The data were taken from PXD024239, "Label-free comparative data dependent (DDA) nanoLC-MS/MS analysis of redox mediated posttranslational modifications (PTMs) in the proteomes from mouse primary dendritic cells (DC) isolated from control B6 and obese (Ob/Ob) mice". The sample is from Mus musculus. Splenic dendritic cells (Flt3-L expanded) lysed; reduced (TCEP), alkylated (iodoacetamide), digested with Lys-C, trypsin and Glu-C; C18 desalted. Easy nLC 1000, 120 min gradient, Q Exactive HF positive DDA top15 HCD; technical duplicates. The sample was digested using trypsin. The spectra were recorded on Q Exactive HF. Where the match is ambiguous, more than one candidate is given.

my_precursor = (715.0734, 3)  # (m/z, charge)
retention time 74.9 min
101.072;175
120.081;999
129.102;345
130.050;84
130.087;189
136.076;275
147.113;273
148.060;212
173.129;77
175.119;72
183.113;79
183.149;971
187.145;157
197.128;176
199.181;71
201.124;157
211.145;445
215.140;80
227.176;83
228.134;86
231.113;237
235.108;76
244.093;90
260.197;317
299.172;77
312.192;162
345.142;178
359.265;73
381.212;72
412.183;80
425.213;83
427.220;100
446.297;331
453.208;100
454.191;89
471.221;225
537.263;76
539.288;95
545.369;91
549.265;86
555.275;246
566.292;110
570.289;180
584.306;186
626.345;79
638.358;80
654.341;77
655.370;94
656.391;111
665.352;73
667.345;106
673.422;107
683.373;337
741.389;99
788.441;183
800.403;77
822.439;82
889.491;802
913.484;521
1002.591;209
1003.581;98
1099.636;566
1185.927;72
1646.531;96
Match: LN(+0.98)GQGLVFTLPLTDQVSVIK, probability 0.95
Calculated mass: 2142.1936 Da | Precursor mass error: +2.2 ppm | Bond coverage: 13 of 19 | Protein match: Splicing factor 3A subunit 1 (Sf3a1, Q8K4Z5) | Residues: 720-739 | Species: Mus musculus | Residues whose order the peaks leave open: L1-G5, F8-L10
Annotation: 101.072 (imm Q), 120.081 (imm F), 129.102 (y1-H2O), 130.087 (y1-NH3), 147.113 (y1), 183.149 (int LP-CO), 201.124 (a2), 211.145 (int LP), 215.140 (y4-NH3++), 228.134 (int QV), 244.093 (int DQ), 260.197 (y2), 299.172 (int QGL), 312.192 (int TLP), 345.142 (int TDQ), 359.265 (y3), 427.220 (int PLTD), 446.297 (y4), 453.208 (b5-H2O), 454.191 (b5-NH3), 471.221 (b5), 545.369 (y5), 555.275 (int PLTDQ), 566.292 (b6-H2O), 584.306 (b6), 654.341 (int PLTDQV), 656.391 (y6-NH3), 665.352 (b7-H2O), 673.422 (y6), 683.373 (b7), 788.441 (y7), 889.491 (y8), 913.484 (b9-H2O), 1002.591 (y9), 1099.636 (y10)